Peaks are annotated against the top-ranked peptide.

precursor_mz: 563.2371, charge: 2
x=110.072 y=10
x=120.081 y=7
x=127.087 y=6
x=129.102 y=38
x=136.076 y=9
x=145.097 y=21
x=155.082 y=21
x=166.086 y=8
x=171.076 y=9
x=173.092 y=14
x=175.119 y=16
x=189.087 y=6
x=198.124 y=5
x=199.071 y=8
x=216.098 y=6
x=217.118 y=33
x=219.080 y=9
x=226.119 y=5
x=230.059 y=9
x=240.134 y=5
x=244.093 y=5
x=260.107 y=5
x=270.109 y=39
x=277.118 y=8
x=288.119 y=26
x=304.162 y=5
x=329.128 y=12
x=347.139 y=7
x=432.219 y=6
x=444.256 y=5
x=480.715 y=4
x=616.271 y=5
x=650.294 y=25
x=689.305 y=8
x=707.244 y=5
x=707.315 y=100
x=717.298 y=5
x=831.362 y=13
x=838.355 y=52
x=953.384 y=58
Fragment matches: 175.12: y1 | 304.16: y2 | 432.22: y3 | 650.29: y5 | 707.32: y6 | 838.36: y7 | 953.38: y8 | 173.09: b2 | 288.12: b3 | 689.31: y6-H2O | 155.08: b2-H2O | 270.11: b3-H2O | 145.10: a2 | 219.08: internal-SM | 260.11: internal-MQ | 329.13: internal-SMQ-H2O | 347.14: internal-SMQ
Candidate: ATDMGSMQER
Estimated probability: 0.99
Molecular formula: C42H72N14O18S2 | Theoretical neutral mass: 1124.4590 Da | Intensity explained: 66% | Backbone bonds with an ion: 7 of 9 | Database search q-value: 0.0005 | Protein's organism: Caenorhabditis elegans | Neutral mass: 1124.460 Da | Specificity: one end was not made by the enzyme | Order not shown by the fragments: A1-T2, S6-M7

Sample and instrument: The sample is from Caenorhabditis elegans. Experimental condition: strain: syp-4::ha(ie29); gfp::cosa-1(meIs8); genotype: HA-tagged SYP-4, GFP-tagged COSA-1; material: meiotic nuclei from germline; time: young adult (48 hours after L1); medium: peptone-enriched nematode growth medium with E. coli OP50; treatment: bait: anti-HA antibody (SYP-4::HA); extract: anti-HA immunoprecipitation, in-gel digestion. Proteolysis was carried out with chymotrypsin.